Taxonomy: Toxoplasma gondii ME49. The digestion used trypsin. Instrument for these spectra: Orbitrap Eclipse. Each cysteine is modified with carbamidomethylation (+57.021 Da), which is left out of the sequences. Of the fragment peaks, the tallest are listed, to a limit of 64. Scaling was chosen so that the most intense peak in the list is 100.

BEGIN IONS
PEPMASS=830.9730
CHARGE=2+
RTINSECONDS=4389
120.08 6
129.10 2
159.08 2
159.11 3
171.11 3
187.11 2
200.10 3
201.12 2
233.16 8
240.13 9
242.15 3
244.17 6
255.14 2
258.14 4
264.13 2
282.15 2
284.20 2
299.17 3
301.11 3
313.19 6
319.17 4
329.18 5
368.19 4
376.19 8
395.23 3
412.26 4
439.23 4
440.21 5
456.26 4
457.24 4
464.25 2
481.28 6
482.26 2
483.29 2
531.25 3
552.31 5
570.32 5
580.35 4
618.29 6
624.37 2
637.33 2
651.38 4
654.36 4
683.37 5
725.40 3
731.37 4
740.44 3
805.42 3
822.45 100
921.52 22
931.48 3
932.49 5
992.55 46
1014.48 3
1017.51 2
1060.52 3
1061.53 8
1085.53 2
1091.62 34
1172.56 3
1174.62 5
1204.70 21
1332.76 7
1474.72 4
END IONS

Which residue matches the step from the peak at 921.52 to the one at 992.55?
gap=71.03; residue=alanine (A); residue mass=71.04

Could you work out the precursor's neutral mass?
1659.931 Da, obtained as 2 × (m/z − 1.00728).

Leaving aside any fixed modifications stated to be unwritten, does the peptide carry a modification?
No, there is none to report.

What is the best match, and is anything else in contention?
ASVAQLVAVPAPTPSPR, probability 0.99

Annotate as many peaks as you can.
ion	m/z
b2	159.08
SV-CO internal	159.11
VA internal	171.11
SV internal	187.11
AQ internal	200.10
b3-H2O	240.13
QL internal	242.15
y2-NH3	255.14
b3	258.14
LVA internal	284.20
VAQ internal	299.17
AQL internal	313.19
b4	329.18
VAQL internal	412.26
b5-H2O	439.23
b5-NH3	440.21
y4	456.26
b5	457.24
PAPTP internal	464.25
b6-H2O	552.31
b6	570.32
y6-NH3	637.33
b7-H2O	651.38
y6	654.36
y7	725.40
y8-NH3	805.42
y8	822.45
y9	921.52
y10	992.55
y11	1091.62
y12	1204.70
y13	1332.76

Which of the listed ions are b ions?
b2, b3, b4, b5 and b6.

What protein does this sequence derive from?
Uncharacterized protein (TGME49_239800, S8F4N2), residues 176 to 192.

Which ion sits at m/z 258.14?
m/z 258.14 represents b3, namely the first 3 residues (ASV), charge 1+.

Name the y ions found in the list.
y4, y6, y7, y8, y9, y10, y11, y12 and y13.